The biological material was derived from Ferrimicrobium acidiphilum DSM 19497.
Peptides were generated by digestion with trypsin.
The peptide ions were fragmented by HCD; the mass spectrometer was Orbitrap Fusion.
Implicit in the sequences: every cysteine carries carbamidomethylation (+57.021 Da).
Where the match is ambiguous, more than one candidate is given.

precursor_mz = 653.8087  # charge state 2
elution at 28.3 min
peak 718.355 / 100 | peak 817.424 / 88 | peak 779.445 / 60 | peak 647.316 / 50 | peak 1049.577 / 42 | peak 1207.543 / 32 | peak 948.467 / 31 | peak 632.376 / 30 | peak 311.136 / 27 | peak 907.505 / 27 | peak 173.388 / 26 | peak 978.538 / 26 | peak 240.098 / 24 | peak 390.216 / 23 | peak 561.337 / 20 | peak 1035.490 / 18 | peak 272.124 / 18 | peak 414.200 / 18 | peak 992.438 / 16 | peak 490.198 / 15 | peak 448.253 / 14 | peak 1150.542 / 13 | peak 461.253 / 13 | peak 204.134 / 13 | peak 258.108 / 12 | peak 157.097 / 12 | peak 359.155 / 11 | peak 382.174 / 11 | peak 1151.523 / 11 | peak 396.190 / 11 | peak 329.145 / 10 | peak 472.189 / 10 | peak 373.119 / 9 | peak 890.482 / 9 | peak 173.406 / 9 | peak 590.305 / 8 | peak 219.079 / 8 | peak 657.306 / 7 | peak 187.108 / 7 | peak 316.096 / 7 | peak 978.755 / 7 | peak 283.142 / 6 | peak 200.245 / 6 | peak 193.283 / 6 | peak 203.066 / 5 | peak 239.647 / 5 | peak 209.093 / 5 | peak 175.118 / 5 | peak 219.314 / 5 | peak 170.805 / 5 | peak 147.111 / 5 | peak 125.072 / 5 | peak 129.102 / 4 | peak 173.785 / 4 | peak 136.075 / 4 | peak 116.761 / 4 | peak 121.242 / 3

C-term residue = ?
It is lysine (K).

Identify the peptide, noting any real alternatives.
VGDSMVAGQ(+0.98)AWGK
Confidence in the match: almost certain, 98%
Lower-ranked matches: nothing close

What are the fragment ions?
129.102 is a2, 147.111 is y1, 157.097 is b2, 187.108 is y2-NH3, 203.066 is DS internal, 204.134 is y2, 219.079 is SM internal, 258.108 is AGQ(+0.98) internal, 272.124 is b3, 329.145 is AGQ(+0.98)A internal, 359.155 is b4, 390.216 is y3, 461.253 is y4, 472.189 is b5-H2O, 490.198 is b5, 647.316 is y6, 718.355 is y7, 817.424 is y8, 948.467 is y9, 1035.490 is y10, 1150.542 is y11, 1207.543 is y12

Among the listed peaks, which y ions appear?
y1, y2, y3, y4, y6, y7, y8, y9, y10, y11 and y12.

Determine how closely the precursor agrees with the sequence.
The theoretical value, m/z 653.8084, yields a relative error of +0.4 ppm.

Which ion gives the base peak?
m/z 718.355 is due to y7, that is, the last 7 residues (AGQAWGK), charge 1+.